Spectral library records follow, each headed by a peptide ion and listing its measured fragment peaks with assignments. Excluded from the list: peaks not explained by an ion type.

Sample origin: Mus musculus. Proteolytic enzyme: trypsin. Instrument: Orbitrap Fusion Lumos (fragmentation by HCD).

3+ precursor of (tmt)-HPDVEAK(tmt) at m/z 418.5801
* 184.1181, 6 "b(1)^2"
* 185.0919, 9 "int PD-28"
* 213.0870, 42 "int PD"
* 224.1602, 1 "y(2)^2"
* 230.1701, 79 "tag ion"
* 232.6444, 2 "b(2)^2"
* 290.1582, 88 "b(3)^2"
* 312.1555, 4 "int PDV"
* 339.2343, 30 "a(1)"
* 339.6923, 2 "b(4)^2"
* 359.2492, 1 "y(1)-17"
* 367.2293, 100 "b(1)"
* 376.2759, 39 "y(1)"
* 447.3130, 61 "y(2)"
* 464.2813, 1 "b(2)"
* 558.3450, 15 "y(3)-18"
* 576.3555, 38 "y(3)"
* 579.3088, 43 "b(3)"
* 650.3817, 2 "a(4)"
* 657.4123, 1 "y(4)-18"
* 675.4235, 13 "y(4)"
* 678.3770, 3 "b(4)"
* 772.4403, 2 "y(5)-18"
* 790.4503, 9 "y(5)"
* 807.4202, 1 "b(5)"
Assignment confidence: high, 99%

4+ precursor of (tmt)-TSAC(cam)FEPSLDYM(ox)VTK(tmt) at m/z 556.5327
* 120.0807, 73 "imm F"
* 133.0429, 11 "imm C(cam)"
* 136.0756, 14 "imm Y"
* 157.0970, 8 "int PS-28"
* 167.0814, 8 "int PS-18"
* 173.1283, 6 "int SL-28"
* 185.0918, 13 "int PS"
* 201.1232, 3 "int SL"
* 230.1700, 15 "tag ion"
* 249.1233, 2 "int FE-28"
* 251.1026, 3 "int DY-28"
* 277.1183, 9 "int FE"
* 279.0974, 2 "int DY"
* 280.1655, 6 "int PSL-18"
* 298.1761, 4 "int PSL"
* 311.1060, 4 "int YM(ox)"
* 316.1504, 6 "int SLD"
* 331.2179, 6 "b(1)"
* 376.2757, 44 "y(1)"
* 390.2553, 2 "a(2)"
* 392.1817, 2 "int LDY"
* 400.2393, 5 "b(2)-18"
* 413.2031, 29 "int PSLD"
* 418.2499, 21 "b(2)"
* 426.1329, 5 "int DYM(ox)"
* 459.3134, 3 "y(2)-18"
* 461.2921, 10 "a(3)"
* 471.2766, 4 "b(3)-18"
* 477.3235, 84 "y(2)"
* 489.2871, 53 "b(3)"
* 558.3811, 5 "y(3)-18"
* 576.2665, 9 "int PSLDY"
* 576.3920, 53 "y(3)"
* 617.8473, 3 "y(9)-64^2"
* 621.3227, 33 "a(4)"
* 631.3091, 4 "b(4)-18"
* 649.3178, 100 "b(4)"
* 649.8467, 6 "y(9)^2"
* 659.4288, 24 "y(4)-64"
* 705.4199, 2 "y(4)-18"
* 723.3009, 3 "int PSLDYM(ox)"
* 723.4269, 11 "y(4)"
* 768.3911, 20 "a(5)"
* 796.3859, 33 "b(5)"
* 822.4922, 17 "y(5)-64"
* 886.4905, 8 "y(5)"
* 897.4339, 8 "a(6)"
* 925.4282, 31 "b(6)"
* 937.5186, 18 "y(6)-64"
* 983.5060, 2 "y(6)-18"
* 1001.5168, 7 "y(6)"
* 1050.6025, 3 "y(7)-64"
* 1114.6040, 2 "y(7)"
* 1137.6351, 5 "y(8)-64"
* 1337.6218, 4 "b(10)"
Assignment confidence: high, 99%

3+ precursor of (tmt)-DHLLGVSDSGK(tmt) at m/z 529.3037
* 143.1178, 2 "int LG-28"
* 157.0970, 1 "int GV"
* 171.1127, 2 "int LG"
* 175.0711, 2 "int SD-28"
* 199.1804, 7 "int LL-28"
* 203.0661, 3 "int SD"
* 227.1752, 3 "int LL"
* 230.1700, 17 "tag ion"
* 241.6315, 13 "b(2)^2"
* 244.1292, 1 "int GVS"
* 298.1737, 12 "b(3)^2"
* 345.1971, 16 "b(1)"
* 354.7158, 4 "b(4)^2"
* 376.2756, 18 "y(1)"
* 383.2265, 12 "b(5)^2"
* 433.2971, 21 "y(2)"
* 454.2611, 12 "a(2)"
* 464.2455, 1 "b(2)-18"
* 482.2560, 100 "b(2)"
* 502.3187, 1 "y(3)-18"
* 520.3292, 36 "y(3)"
* 567.3448, 8 "a(3)"
* 595.3400, 31 "b(3)"
* 617.3455, 2 "y(4)-18"
* 635.3559, 17 "y(4)"
* 680.4288, 1 "a(4)"
* 704.3773, 4 "y(5)-18"
* 708.4236, 7 "b(4)"
* 722.3879, 36 "y(5)"
* 765.4451, 14 "b(5)"
* 821.4556, 3 "y(6)"
* 836.5188, 1 "a(6)"
* 860.4664, 1 "y(7)-18"
* 861.4683, 2 "y(7)-18 isotope"
* 864.5120, 1 "b(6)"
* 878.4767, 10 "y(7)"
* 991.5611, 1 "y(8)"
Assignment confidence: high, 99%

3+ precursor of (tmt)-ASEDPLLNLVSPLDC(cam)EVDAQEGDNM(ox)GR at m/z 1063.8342
* 157.0971, 2 "int SP-28"
* 175.1189, 2 "y(1)"
* 183.1490, 7 "int PL-28"
* 185.0918, 3 "int SP"
* 187.1075, 2 "int VS"
* 200.1393, 5 "int LN-28"
* 211.1440, 5 "int PL"
* 228.1342, 11 "int LN"
* 230.1702, 3 "tag ion"
* 232.1403, 4 "y(2)"
* 276.0649, 2 "int DC(cam)"
* 290.0805, 3 "int C(cam)E"
* 298.1761, 2 "int SPL"
* 301.2073, 3 "b(1)"
* 326.1711, 11 "int DPL"
* 341.2184, 2 "int LLN"
* 388.2395, 3 "b(2)"
* 389.1488, 2 "y(7)-17^2"
* 405.1075, 3 "int DC(cam)E"
* 413.2028, 5 "int SPLD"
* 429.2206, 16 "y(4)-64"
* 438.2714, 3 "int PLLN"
* 486.2020, 2 "int PLDC(cam)"
* 489.2870, 2 "a(3)"
* 493.2190, 8 "y(4)"
* 504.1762, 3 "int DC(cam)EV"
* 517.2821, 8 "b(3)"
* 551.3555, 2 "int PLLNL"
* 601.2692, 13 "y(6)-64"
* 614.2982, 4 "b(4)-18"
* 615.2442, 7 "int PLDC(cam)E"
* 632.3090, 100 "b(4)"
* 665.2676, 8 "y(6)"
* 714.3126, 4 "int PLDC(cam)EV"
* 729.3619, 24 "b(5)"
* 730.3120, 10 "y(7)-64"
* 794.3103, 7 "y(7)"
* 814.4506, 15 "a(6)"
* 824.4360, 3 "b(6)-18"
* 842.4457, 99 "b(6)"
* 858.3701, 8 "y(8)-64"
* 905.3437, 2 "y(8)-17"
* 922.3683, 5 "y(8)"
* 927.5344, 6 "a(7)"
* 929.4070, 29 "y(9)-64"
* 955.5293, 33 "b(7)"
* 993.4052, 12 "y(9)"
* 1041.5778, 4 "a(8)"
* 1044.4337, 19 "y(10)-64"
* 1069.5726, 48 "b(8)"
* 1108.4319, 11 "y(10)"
* 1143.5023, 10 "y(11)-64"
* 1154.6615, 4 "a(9)"
* 1182.6560, 23 "b(9)"
* 1207.5005, 5 "y(11)"
* 1253.7296, 2 "a(10)"
* 1264.7010, 2 "b(10)-17"
* 1272.5444, 4 "y(12)-64"
* 1281.7250, 13 "b(10)"
* 1336.5415, 2 "y(12)"
* 1350.7460, 4 "b(11)-18"
* 1368.7563, 6 "b(11)"
* 1432.5754, 11 "y(13)-64"
* 1496.5728, 3 "y(13)"
* 1547.6022, 8 "y(14)-64"
* 1611.6013, 3 "y(14)"
* 1660.6844, 2 "y(15)-64"
* 1757.7375, 12 "y(16)-64"
* 1758.7405, 14 "y(16)-64 isotope"
* 1821.7357, 3 "y(16)"
* 1822.7410, 3 "y(16) isotope"
* 1844.7703, 9 "y(17)-64"
* 1908.7648, 3 "y(17)"
* 1943.8342, 2 "y(18)-64"
Assignment confidence: high, 99%

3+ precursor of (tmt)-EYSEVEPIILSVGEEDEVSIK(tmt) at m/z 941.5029
* 136.0756, 3 "imm Y"
* 159.0765, 2 "int GE-28"
* 183.1489, 11 "int PI-28"
* 187.0711, 3 "int GE"
* 211.1441, 11 "int PI"
* 229.1184, 3 "int EV"
* 230.1699, 13 "tag ion"
* 245.0768, 4 "int ED"
* 324.2278, 3 "int PII"
* 359.2122, 4 "b(1)"
* 376.2758, 42 "y(1)"
* 431.1406, 2 "int GEED"
* 489.3600, 18 "y(2)"
* 522.2761, 3 "b(2)"
* 576.3920, 38 "y(3)"
* 609.3083, 4 "b(3)"
* 675.4604, 14 "y(4)"
* 710.3529, 2 "a(4)"
* 720.3410, 2 "b(4)-18"
* 738.3506, 31 "b(4)"
* 804.5031, 8 "y(5)"
* 809.4235, 6 "a(5)"
* 837.4190, 37 "b(5)"
* 919.5297, 9 "y(6)"
* 938.4652, 8 "a(6)"
* 948.4516, 6 "b(6)-18"
* 966.4614, 100 "b(6)"
* 1048.5720, 6 "y(7)"
* 1063.5154, 10 "b(7)"
* 1148.6057, 5 "a(8)"
* 1176.5980, 38 "b(8)"
* 1216.6362, 2 "y(9)-18"
* 1217.6293, 2 "y(9)-18 isotope"
* 1234.6362, 23 "y(9)"
* 1289.6832, 11 "b(9)"
* 1333.7024, 4 "y(10)"
* 1402.7618, 5 "b(10)"
* 1420.7341, 4 "y(11)"
* 1421.7394, 5 "y(11) isotope"
* 1471.7812, 2 "b(11)-18"
* 1472.7853, 3 "b(11)-18 isotope"
* 1533.8290, 3 "y(12)"
Assignment confidence: high, 99%

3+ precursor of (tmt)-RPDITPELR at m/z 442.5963
* 157.1083, 1 "y(1)-18"
* 158.0924, 10 "y(1)-17"
* 175.1189, 31 "y(1)"
* 193.6393, 5 "b(1)^2"
* 199.1077, 8 "int TP"
* 213.0870, 5 "int PD"
* 215.1389, 1 "int IT"
* 227.1025, 13 "int PE"
* 230.1701, 4 "tag ion"
* 257.6530, 6 "y(4)^2"
* 271.1765, 10 "y(2)-17"
* 288.2030, 51 "y(2)"
* 299.6792, 100 "b(3)^2"
* 326.1711, 1 "int PDI"
* 328.1504, 2 "int TPE"
* 340.1869, 4 "int PEL"
* 356.2213, 6 "b(4)^2"
* 386.2714, 3 "b(1)"
* 397.7397, 8 "b(5)-18^2"
* 399.2352, 1 "y(3)-18"
* 406.7450, 22 "b(5)^2"
* 417.2457, 7 "y(3)"
* 446.2659, 2 "b(6)-18^2"
* 455.2717, 4 "b(6)^2"
* 483.3241, 2 "b(2)"
* 496.2871, 1 "y(4)-18"
* 497.2717, 10 "y(4)-17"
* 514.2983, 43 "y(4)"
* 519.7926, 19 "b(7)^2"
* 581.3243, 57 "b(3)-17"
* 598.3507, 10 "b(3)"
* 615.3451, 15 "y(5)"
* 694.4081, 9 "b(4)-17"
* 710.4187, 2 "y(6)-18"
* 711.4335, 3 "b(4)"
* 728.4294, 22 "y(6)"
* 784.4865, 3 "a(5)"
* 794.4710, 3 "b(5)-18"
* 795.4562, 5 "b(5)-17"
* 812.4821, 4 "b(5)"
* 843.4558, 3 "y(7)"
* 940.5081, 10 "y(8)"
* 1010.5812, 5 "a(7)"
* 1038.5765, 4 "b(7)"
Assignment confidence: high, 99%